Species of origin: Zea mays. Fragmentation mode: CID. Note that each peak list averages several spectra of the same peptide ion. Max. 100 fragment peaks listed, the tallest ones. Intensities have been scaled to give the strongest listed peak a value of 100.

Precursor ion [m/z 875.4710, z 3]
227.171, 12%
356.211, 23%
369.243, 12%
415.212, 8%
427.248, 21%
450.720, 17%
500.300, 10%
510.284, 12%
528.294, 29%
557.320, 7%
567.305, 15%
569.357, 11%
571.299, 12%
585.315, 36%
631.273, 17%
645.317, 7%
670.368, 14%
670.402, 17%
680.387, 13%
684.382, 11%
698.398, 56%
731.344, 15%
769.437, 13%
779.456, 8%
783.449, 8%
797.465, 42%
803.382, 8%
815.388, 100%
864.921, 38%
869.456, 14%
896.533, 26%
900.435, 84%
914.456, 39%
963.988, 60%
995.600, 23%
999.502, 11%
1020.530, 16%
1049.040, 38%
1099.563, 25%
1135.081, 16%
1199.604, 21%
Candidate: LLEATGIVVVPGSGFGQVPGTWHFR
Certainty: 99%
Modified residues: none
Theoretical neutral mass: 2623.3911 Da
Share of listed intensity explained: 90%
Residues whose order the peaks leave open: P11-Q17, G20-T21, W22-R25
Identified fragments: y15 2+ 815.388, y7 900.435, y18 2+ 963.988, b7 698.398, b8 797.465, y17 2+ 914.456, y20 2+ 1049.040, y16 2+ 864.921, b6 585.315, b5 528.294, b9 896.533, y21 2+ 1099.563, b10 995.600, b3 356.211, b4 427.248, y23 2+ 1199.604, a7 670.402, y7 2+ 450.720, y22 2+ 1135.081, y19 2+ 1020.530, b6-H2O 567.305, precursor-H2O 3+ 869.456, b7-H2O 680.387, b5-H2O 510.284, b2 227.171, internal GIVV 369.243, y8 999.502, a5 500.300, internal LEAT 415.212, y6 803.382, b8-H2O 779.456, y4 645.317, a6 557.320